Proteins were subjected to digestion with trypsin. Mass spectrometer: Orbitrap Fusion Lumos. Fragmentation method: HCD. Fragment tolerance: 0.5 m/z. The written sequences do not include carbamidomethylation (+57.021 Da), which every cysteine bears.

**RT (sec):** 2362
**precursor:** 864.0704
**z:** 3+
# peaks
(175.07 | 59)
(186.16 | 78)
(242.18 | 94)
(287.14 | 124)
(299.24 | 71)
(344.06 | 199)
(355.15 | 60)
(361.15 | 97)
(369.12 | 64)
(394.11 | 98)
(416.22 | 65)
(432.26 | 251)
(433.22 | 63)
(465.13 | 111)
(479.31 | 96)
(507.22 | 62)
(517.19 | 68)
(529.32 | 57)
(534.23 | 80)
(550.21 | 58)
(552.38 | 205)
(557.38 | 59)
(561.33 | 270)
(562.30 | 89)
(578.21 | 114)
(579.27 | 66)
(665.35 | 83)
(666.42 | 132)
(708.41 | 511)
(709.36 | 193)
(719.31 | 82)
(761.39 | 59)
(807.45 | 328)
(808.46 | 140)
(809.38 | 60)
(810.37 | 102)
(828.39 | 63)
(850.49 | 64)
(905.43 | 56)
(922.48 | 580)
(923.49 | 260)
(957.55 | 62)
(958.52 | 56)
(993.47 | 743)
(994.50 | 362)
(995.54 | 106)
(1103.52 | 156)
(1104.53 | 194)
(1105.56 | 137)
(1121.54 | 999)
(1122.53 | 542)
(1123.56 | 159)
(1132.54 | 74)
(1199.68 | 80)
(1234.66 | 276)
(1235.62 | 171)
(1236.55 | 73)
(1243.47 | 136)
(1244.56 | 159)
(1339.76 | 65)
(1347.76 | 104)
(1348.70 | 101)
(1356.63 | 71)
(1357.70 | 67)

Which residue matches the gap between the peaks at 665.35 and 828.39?
The match is tyrosine (Y): gap 163.04, residue mass 163.06.

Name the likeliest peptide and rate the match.
LDDYASYETGQLIQADVFEAGER
Match confidence: 0.99

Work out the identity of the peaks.
mz,ion
175.07,y1
287.14,y2-NH3
361.15,y3
432.26,y4
433.22,y4 13C
479.31,b8^2+ or a4
507.22,b4
561.33,y5
562.30,y5 13C
578.21,b5
665.35,b6
708.41,y6
709.36,y6 13C
807.45,y7
808.46,y7 13C
810.37,b7-H2O
828.39,b7
905.43,y8-NH3
922.48,y8
923.49,y8 13C
957.55,b8
993.47,y9
994.50,y9 13C
1103.52,y10-H2O
1104.53,y10-NH3
1105.56,y10-NH3 13C
1121.54,y10
1122.53,y10 13C
1199.68,b22-H2O^2+
1234.66,y11
1235.62,y11 13C
1243.47,b11
1347.76,y12
1348.70,y12 13C
1356.63,b12
1357.70,b12 13C

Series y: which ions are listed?
y1, y3, y4, y5, y6, y7, y8, y9, y10, y11 and y12.